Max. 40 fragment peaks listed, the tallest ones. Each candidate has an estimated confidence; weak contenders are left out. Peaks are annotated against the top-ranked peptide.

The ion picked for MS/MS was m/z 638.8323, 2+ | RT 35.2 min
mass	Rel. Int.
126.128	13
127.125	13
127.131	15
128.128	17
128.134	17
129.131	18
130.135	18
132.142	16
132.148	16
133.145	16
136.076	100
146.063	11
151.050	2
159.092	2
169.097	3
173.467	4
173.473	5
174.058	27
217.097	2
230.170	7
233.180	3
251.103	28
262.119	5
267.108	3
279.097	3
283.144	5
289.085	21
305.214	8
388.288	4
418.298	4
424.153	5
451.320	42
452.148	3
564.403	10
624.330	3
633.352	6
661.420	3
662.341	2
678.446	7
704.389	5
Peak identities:
  136.076 imm. Y
  451.320 y1
  251.103 int DY-CO
  174.058 b1
  289.085 b2
  146.063 a1
  564.403 y2
  305.214 tag ion
  678.446 y3
  262.119 int FN
  424.153 a3
  452.148 b3
  279.097 int DY
  661.420 y3-NH3
Proposed sequence: [+42.0106]-MDYFNIK[+304.2054] - firm, 99%
Calculated monoisotopic mass: 1275.6476 Da
Mass error: +1.9 ppm
Explained intensity: 55%
Bond coverage: 6 of 6
Protein: Coatomer subunit epsilon (SEC28, P40509)
Protein positions: 1-7
Organism: Saccharomyces cerevisiae
Neutral mass: 1275.650 Da

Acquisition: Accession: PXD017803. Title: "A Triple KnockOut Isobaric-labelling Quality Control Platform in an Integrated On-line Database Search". Derived from Saccharomyces cerevisiae. The study presents a quality control platform for isobaric-tag (TMTpro) quantification built on a Triple Knock-Out yeast digest standard, in which knockout channels reveal ratio compression from ion interference. Labelled standard digests are acquired with different acquisition methods to compare interference and instrument performance. Digest: trypsin. MS2 fragmentation method: HCD.